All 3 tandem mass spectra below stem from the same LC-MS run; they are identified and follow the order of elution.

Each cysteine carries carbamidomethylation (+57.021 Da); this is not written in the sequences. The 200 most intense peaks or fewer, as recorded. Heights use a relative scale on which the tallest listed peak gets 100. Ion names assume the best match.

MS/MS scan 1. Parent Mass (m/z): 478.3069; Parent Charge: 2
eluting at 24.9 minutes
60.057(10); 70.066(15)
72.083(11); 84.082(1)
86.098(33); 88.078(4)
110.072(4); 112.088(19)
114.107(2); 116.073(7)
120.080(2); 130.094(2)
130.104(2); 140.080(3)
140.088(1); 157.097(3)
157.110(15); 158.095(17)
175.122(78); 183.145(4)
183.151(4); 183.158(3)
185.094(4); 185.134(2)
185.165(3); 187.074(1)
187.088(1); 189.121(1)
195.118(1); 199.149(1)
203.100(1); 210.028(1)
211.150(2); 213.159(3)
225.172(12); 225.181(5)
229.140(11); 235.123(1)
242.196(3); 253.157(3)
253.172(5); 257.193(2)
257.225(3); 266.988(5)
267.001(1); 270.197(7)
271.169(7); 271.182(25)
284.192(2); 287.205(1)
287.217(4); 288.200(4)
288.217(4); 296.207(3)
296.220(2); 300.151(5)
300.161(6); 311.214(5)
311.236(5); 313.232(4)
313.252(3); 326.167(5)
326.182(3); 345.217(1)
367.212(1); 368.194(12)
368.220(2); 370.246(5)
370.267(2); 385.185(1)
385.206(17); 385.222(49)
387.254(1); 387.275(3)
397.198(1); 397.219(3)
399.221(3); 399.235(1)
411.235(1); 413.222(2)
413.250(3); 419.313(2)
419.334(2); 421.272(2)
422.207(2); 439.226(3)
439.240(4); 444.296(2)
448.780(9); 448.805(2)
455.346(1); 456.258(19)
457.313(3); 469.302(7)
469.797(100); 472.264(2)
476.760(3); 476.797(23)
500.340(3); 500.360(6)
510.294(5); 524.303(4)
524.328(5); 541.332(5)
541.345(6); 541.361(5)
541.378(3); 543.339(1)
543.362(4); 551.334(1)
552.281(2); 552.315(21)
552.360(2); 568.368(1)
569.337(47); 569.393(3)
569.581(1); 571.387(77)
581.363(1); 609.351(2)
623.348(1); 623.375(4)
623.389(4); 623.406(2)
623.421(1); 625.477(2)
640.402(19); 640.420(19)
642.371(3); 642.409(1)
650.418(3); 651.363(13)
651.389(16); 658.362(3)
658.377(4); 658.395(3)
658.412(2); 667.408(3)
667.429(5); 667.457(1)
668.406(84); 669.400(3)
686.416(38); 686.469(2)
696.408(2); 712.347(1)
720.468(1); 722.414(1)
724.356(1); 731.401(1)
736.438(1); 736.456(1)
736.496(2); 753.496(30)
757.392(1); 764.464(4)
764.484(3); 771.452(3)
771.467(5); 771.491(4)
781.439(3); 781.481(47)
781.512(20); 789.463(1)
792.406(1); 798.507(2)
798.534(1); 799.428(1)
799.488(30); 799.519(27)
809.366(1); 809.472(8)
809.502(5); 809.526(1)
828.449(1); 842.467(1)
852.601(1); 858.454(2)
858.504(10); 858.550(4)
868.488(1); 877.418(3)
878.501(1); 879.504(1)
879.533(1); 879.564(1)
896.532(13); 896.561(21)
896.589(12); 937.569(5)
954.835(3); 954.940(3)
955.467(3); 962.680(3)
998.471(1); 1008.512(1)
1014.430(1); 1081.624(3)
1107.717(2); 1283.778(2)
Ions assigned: 175.122 is y1 +R, 288.200 is y2 +L, 387.275 is y3 +V, 500.360 is y4 +L, 571.387 is y5 +A, 686.416 is y6 +D, 799.519 is y7 +L, 270.197 is b2 +RL, 385.222 is b3 +D, 456.258 is b4 +A, 569.337 is b5 +L, 668.406 is b6 +V, 781.481 is b7 +L, 157.110 is y1-H2O, 158.095 is y1-NH3, 271.182 is y2-NH3, 370.246 is y3-NH3, 669.400 is y6-NH3, 367.212 is b3-H2O, 368.194 is b3-NH3, 439.226 is b4-NH3, 551.334 is b5-H2O, 552.315 is b5-NH3, 651.389 is b6-NH3, 764.464 is b7-NH3, 242.196 is a2, 541.345 is a5, 640.420 is a6, 753.496 is a7, 469.302 is precursor-H2O²⁺, 469.797 is precursor-NH3²⁺, 185.165 is LV-CO internal, 187.074 is DA internal, 213.159 is LV internal, 72.083 is immonium V, 86.098 is immonium L/I, 112.088 is immonium R-NH3
Leading candidate: RLDALVLR
How sure: 99%
Alternative assignments: none in contention
Mods: none; Chemical formula: C42H78N14O11; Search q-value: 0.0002; Protein match: Small ribosomal subunit protein uS4 (rpsD, A0A423UTC8); Protein's organism: Streptomyces globisporus

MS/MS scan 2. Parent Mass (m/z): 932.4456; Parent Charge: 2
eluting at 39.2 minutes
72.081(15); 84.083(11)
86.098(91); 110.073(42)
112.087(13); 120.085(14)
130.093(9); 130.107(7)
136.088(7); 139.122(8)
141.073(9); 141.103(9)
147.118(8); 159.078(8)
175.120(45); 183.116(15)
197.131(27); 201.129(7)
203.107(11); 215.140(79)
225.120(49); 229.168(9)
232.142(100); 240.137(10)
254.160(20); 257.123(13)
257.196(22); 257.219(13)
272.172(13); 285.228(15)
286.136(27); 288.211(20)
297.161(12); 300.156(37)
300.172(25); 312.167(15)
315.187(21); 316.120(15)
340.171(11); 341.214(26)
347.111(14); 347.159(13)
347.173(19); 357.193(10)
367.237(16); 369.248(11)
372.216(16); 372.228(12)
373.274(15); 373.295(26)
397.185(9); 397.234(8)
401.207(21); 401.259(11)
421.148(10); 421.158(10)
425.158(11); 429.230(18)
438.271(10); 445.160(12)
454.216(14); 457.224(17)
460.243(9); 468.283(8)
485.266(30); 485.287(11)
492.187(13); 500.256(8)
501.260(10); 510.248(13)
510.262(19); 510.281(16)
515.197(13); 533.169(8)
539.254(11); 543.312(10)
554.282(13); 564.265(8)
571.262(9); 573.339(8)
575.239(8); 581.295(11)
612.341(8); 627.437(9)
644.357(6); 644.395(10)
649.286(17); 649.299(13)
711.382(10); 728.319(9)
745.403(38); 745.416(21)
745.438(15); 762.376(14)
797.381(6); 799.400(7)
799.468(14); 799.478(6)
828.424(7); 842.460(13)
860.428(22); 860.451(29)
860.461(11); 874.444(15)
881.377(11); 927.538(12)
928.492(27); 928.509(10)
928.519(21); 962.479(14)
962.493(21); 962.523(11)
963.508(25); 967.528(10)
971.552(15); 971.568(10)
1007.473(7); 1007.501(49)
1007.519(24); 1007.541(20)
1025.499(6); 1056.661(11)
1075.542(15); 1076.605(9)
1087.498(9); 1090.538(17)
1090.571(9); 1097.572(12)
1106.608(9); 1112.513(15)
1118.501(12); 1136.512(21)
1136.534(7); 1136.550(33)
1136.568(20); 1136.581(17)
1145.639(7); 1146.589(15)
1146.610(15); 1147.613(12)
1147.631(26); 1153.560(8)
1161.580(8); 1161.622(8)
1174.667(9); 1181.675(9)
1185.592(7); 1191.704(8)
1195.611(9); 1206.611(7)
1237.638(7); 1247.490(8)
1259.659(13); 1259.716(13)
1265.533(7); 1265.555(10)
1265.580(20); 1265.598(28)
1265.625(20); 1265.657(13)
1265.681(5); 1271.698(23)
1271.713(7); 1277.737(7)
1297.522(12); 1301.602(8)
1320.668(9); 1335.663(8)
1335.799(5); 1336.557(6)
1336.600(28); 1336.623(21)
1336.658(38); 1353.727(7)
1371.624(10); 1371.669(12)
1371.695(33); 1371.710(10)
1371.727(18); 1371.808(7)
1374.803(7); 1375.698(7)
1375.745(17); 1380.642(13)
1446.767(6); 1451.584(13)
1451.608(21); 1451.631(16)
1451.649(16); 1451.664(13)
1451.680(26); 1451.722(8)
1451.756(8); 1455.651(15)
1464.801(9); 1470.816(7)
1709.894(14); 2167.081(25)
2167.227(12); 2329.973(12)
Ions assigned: 175.120 is y1 +R, 232.142 is y2 +G, 347.173 is y3 +D, 573.339 is y5 +LI, 745.416 is y7 +TA, 860.451 is y8 +D, 1007.519 is y9 +F, 1136.550 is y10 +E, 1265.598 is y11 +E, 1336.623 is y12 +A, 1451.664 is y13 +D, 300.156 is b3 +ELG, 225.120 is b2-H2O, 510.262 is b5-H2O, 581.295 is b6-H2O, 215.140 is a2, 401.207 is DTAL internal, 445.160 is DAEE internal, 86.098 is immonium L/I, 112.087 is immonium R-NH3
Leading candidate: ELGLDAEEFDTALIDGR
How sure: 99%
Alternative assignments: none in contention
Mods: none; Chemical formula: C80H126N20O31; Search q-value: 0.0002

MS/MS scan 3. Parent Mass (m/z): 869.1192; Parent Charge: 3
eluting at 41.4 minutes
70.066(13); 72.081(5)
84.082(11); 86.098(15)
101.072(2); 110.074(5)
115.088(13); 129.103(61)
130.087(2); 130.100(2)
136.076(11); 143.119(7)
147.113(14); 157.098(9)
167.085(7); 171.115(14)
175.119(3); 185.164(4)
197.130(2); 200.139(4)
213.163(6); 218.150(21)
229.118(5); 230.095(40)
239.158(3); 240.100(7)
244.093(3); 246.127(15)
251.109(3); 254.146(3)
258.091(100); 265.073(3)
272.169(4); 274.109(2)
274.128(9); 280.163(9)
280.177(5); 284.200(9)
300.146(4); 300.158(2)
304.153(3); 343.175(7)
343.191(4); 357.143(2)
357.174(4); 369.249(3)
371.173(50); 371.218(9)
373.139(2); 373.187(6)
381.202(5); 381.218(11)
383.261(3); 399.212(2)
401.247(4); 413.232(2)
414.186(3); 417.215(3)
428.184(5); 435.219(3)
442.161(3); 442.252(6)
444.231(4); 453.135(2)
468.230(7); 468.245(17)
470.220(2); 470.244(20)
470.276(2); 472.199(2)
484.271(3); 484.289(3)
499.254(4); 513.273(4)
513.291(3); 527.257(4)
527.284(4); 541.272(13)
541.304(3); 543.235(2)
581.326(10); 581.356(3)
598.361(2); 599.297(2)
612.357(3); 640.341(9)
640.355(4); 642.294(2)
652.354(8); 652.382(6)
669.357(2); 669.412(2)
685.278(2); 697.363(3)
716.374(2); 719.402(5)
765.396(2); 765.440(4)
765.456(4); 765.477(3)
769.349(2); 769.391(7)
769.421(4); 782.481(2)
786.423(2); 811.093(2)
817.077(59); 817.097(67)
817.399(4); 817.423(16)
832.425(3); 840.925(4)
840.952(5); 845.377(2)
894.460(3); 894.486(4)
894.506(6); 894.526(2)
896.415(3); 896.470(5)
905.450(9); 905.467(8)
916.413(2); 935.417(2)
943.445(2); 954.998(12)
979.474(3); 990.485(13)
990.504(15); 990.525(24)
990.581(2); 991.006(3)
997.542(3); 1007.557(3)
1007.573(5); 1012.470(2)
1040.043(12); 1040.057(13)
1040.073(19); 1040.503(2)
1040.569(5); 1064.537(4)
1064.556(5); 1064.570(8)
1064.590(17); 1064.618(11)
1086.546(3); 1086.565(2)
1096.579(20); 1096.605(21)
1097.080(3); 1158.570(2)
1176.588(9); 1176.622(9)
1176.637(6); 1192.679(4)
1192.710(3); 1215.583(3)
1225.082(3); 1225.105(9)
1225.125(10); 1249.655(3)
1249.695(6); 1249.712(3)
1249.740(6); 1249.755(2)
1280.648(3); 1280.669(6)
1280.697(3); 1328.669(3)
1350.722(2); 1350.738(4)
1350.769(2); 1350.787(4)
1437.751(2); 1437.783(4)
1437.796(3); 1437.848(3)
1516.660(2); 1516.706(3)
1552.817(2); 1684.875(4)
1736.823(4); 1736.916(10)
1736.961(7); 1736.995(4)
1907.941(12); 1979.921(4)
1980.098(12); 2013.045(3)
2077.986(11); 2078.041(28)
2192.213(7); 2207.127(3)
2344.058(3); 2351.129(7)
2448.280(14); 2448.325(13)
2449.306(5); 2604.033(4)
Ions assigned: 147.113 is y1 +K, 218.150 is y2 +A, 381.218 is y3 +Y, 468.245 is y4 +S, 581.326 is y5 +L, 652.354 is y6 +A, 765.440 is y7 +L, 894.506 is y8 +E, 1007.573 is y9 +L, 1064.590 is y10 +G, 1192.679 is y11 +K, 1249.695 is y12 +G, 1350.787 is y13 +T, 1437.796 is y14 +S, 719.402 is y14²⁺, 1552.817 is y15 +D, 840.952 is y16²⁺ +Q, 905.467 is y17²⁺ +E, 954.998 is y18²⁺ +V, 990.525 is y19²⁺ +A, 1040.057 is y20²⁺ +V, 2192.213 is y21 +I, 1096.605 is y21²⁺, 1176.622 is y22²⁺ +C, 1225.125 is y23²⁺ +P, 817.097 is y23³⁺, 157.098 is b2 +GV, 254.146 is b3 +P, 414.186 is b4 +C, 527.257 is b5 +I, 697.363 is b7 +VA, 130.087 is y1-NH3, 200.139 is y2-H2O, 832.425 is y16-NH3²⁺, 896.470 is y17-H2O²⁺, 2207.127 is b22-H2O, 129.103 is a2, 300.158 is AVE internal, 371.173 is PCI internal, 373.139 is EQD internal, 444.231 is CIVA internal, 470.244 is VPCI internal, 70.066 is immonium P, 72.081 is immonium V, 84.082 is immonium K-NH3, 86.098 is immonium L/I, 101.072 is immonium Q, 136.076 is immonium Y
Leading candidate: GVPCIVAVEQDSTGKGLELALSYAK
How sure: 99%
Alternative assignments: none in contention
Mods: only the fixed ones; Chemical formula: C114H189N29O38S; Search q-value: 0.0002; Protein match: Ketol-acid reductoisomerase (NADP(+)) (ilvC, A0A423UYU1); Protein's organism: Streptomyces globisporus

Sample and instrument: Source organism: Streptomyces globisporus. Experimental condition: material: mycelium; setting: rhizosphere isolate of wild medicinal plants; medium: ISP-4 broth; time: 3 days growth; extract: intracellular proteins, tryptic digest. The protease here was trypsin. Instrument for these spectra: TripleTOF 5600.